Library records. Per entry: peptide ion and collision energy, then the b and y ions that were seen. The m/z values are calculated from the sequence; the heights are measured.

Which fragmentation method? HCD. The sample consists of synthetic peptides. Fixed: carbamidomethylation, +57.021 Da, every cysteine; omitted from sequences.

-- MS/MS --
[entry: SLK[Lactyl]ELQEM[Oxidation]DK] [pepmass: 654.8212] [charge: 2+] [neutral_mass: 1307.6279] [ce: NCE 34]
# ProductMz	abundance	Ion
147.113	15	y1+
201.123	27	b2+
262.140	17	y2+
401.239	77	b3+
409.175	37	y3+
530.282	16	b4+
538.218	51	y4+
554.763	26	y8++
611.305	34	y9++
666.276	47	y5+
779.360	100	y6+
908.403	100	y7+
1108.519	78	y8+

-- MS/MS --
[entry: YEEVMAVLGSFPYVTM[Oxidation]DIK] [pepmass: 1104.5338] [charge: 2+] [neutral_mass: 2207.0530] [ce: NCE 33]
# ProductMz	abundance	Ion
147.113	100	y1+
260.197	30	y2+
293.113	64	b2+
422.156	57	b3+
623.307	57	y5+
723.302	36	b6+
982.491	73	y8+
1129.560	52	y9+
1216.592	30	y10+
1273.613	74	y11+
1386.697	83	y12+

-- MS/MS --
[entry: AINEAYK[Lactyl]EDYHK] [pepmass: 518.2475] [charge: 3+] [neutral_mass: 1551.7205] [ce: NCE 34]
# ProductMz	abundance	Ion
147.113	22	y1+
185.128	51	b2+
284.172	45	y2+
299.171	8	b3+
446.214	21	y6++
447.235	39	y3+
527.746	34	y7++
562.262	40	y4+
563.264	34	y8++
627.786	8	y9++
635.285	4	b10++
684.807	10	y10++
691.305	78	y5+
891.421	100	y6+
1054.484	92	y7+
1125.521	87	y8+
1254.564	7	y9+

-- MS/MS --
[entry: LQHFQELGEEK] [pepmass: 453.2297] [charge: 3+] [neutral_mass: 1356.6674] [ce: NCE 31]
# ProductMz	abundance	Ion
147.113	100	y1+
242.150	18	b2+
263.642	2	b4++
276.155	46	y2+
288.155	8	y5++
327.672	10	b5++
379.209	34	b3+
392.193	18	b6++
405.198	13	y3+
416.706	3	y7++
448.735	1	b7++
462.219	80	y4+
490.240	10	y8++
526.277	21	b4+
541.767	4	b9++
575.304	20	y5+
622.799	31	y10++
654.336	16	b5+
704.346	17	y6+
783.378	25	b6+
896.462	2	b7+

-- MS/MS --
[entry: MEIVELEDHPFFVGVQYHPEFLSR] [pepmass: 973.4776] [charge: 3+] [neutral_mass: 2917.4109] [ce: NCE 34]
# ProductMz	abundance	Ion
175.119	23	y1+
261.090	99	b2+
262.151	6	y2+
374.174	42	b3+
375.235	4	y3+
473.243	10	b4+
522.303	18	y4+
602.285	5	b5+
651.346	6	y5+
715.370	4	b6+
748.399	100	y6+
885.458	31	y7+
911.967	7	y15++
980.497	5	y16++
1048.521	32	y8+
1096.498	6	b9+
1102.532	5	y18++
1176.580	25	y9+
1223.595	6	y20++
1275.648	7	y10+
1332.670	30	y11+
1431.738	13	y12+
1487.688	4	b12+
1578.806	12	y13+
1725.875	6	y14+
1822.927	25	y15+

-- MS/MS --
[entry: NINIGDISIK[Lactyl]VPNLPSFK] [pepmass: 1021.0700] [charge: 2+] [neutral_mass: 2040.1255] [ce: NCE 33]
# ProductMz	abundance	Ion
147.113	2	y1+
228.134	49	b2+
294.181	6	y2+
342.177	35	b3+
381.213	5	y3+
455.261	8	b4+
478.266	58	y4+
512.283	1	b5+
591.350	9	y5+
627.310	5	b6+
705.393	2	y6+
740.394	3	b7+
802.446	100	y7+
827.426	2	b8+
901.514	20	y8+
940.510	1	b9+
1101.630	14	y9+
1140.626	1	b10+
1214.714	5	y10+
1301.746	16	y11+
1414.830	4	y12+
1529.857	2	y13+
1586.879	9	y14+
1699.963	2	y15+
1814.006	1	y16+